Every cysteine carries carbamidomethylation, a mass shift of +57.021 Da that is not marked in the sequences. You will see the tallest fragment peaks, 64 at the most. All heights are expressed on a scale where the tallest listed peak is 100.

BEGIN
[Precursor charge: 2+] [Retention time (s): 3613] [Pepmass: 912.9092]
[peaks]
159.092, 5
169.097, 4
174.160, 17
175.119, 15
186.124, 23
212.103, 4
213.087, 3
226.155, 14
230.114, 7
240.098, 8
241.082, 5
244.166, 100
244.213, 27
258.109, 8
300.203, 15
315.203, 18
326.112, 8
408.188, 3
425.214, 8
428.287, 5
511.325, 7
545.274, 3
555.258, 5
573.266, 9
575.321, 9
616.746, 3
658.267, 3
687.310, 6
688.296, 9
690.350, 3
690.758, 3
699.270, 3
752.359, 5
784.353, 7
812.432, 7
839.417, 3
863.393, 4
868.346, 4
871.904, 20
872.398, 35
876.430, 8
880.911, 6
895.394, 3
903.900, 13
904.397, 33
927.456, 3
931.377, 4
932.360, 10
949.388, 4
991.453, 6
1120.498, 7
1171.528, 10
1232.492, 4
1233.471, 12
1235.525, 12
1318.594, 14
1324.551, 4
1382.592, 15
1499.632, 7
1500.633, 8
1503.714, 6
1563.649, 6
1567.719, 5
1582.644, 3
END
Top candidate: QEGKFDEDWDM(ox)LAPK
How sure: 99%
Mods: oxidation on M11
Theoretical neutral mass: 1823.8036 Da
Error: +0.1 ppm
Share of listed intensity explained: 70%
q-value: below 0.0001
Taxon: Entamoeba histolytica
Residues the ladder does not order: Q1-E2, G3-K4, P14-K15
Peaks accounted for:
- immonium W, 159.092
- AP internal, 169.097
- GK internal, 186.124
- y2-H2O, 226.155
- a2, 230.114
- b2-H2O, 240.098
- b2-NH3, 241.082
- y2, 244.166
- b2, 258.109
- y3, 315.203
- b4-H2O, 425.214
- y4, 428.287
- y5-CH4SO, 511.325
- b5-NH3, 573.266
- y5, 575.321
- b10-H2O++, 616.746
- b6-H2O, 687.310
- b6-NH3, 688.296
- y6, 690.350
- b11-NH3++, 690.758
- b11++, 699.270
- y13-CH4SO++, 752.359
- y13++, 784.353
- y7-CH4SO, 812.432
- y7, 876.430
- precursor-CH4SO++, 880.911
- precursor-H2O++, 903.900
- precursor-NH3++, 904.397
- y8-CH4SO, 927.456
- b8-H2O, 931.377
- b8-NH3, 932.360
- b8, 949.388
- y8, 991.453
- y9, 1120.498
- y10-CH4SO, 1171.528
- b10-H2O, 1232.492
- b10-NH3, 1233.471
- y10, 1235.525
- y11-CH4SO, 1318.594
- y11, 1382.592
- y13-CH4SO, 1503.714
- b13-H2O, 1563.649
- y13, 1567.719

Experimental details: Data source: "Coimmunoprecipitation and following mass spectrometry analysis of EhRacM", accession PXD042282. Taxon: Entamoeba histolytica HM-1:IMSS. The sample: strain: HM-1:IMSS; material: trophozoites; genotype: HA-EhRacM overexpression; treatment: DSP crosslinking; medium: BIS medium; extract: anti-HA co-immunoprecipitation eluate. Proteolytic enzyme: trypsin. The spectra were recorded on Orbitrap Fusion Lumos.